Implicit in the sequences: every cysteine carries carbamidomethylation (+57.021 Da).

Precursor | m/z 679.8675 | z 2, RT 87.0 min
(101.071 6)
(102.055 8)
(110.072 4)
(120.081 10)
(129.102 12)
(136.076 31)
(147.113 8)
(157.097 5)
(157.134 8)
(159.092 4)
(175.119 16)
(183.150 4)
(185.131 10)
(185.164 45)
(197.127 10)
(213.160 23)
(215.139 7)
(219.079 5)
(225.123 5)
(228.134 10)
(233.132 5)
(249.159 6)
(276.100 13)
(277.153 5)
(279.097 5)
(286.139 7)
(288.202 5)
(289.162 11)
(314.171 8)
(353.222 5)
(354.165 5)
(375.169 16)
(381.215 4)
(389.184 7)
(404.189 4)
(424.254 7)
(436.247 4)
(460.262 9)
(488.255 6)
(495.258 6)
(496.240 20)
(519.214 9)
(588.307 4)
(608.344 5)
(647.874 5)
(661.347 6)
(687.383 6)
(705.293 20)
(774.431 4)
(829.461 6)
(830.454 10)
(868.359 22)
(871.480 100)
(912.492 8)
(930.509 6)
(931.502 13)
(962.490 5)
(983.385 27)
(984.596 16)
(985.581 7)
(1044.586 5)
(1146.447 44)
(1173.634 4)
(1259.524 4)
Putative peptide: VGAM[Oxidation]LPCNVILR
Confidence: 0.99
Molecular formula: C58H103N17O16S2; Intensity explained: 30%; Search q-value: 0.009; Precursor neutral mass: 1357.720 Da
Fragment ions:
ion	m/z
a2	129.10
b2	157.10
y1	175.12
b3	228.13
internal GAM[Oxidation]	276.10
y2	288.20
b4	375.17
internal GAM[Oxidation]L	389.18
b5-CH4SO	424.25
y7(2+)	436.25
a5	460.26
b5	488.26
y6	774.43
y7	871.48
Probably co-isolated: VLYDYWDDNR (2+, m/z 679.80): b2 213.16, y2 289.16, y3 404.19, y4 519.21, y5 705.29, y6 868.36, y7 983.39, y8 1146.45, y9 1259.52

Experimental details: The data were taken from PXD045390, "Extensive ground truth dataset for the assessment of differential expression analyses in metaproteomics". The digesting enzyme was trypsin. The peptide ions were fragmented by HCD; the mass spectrometer was Orbitrap Exploris 480.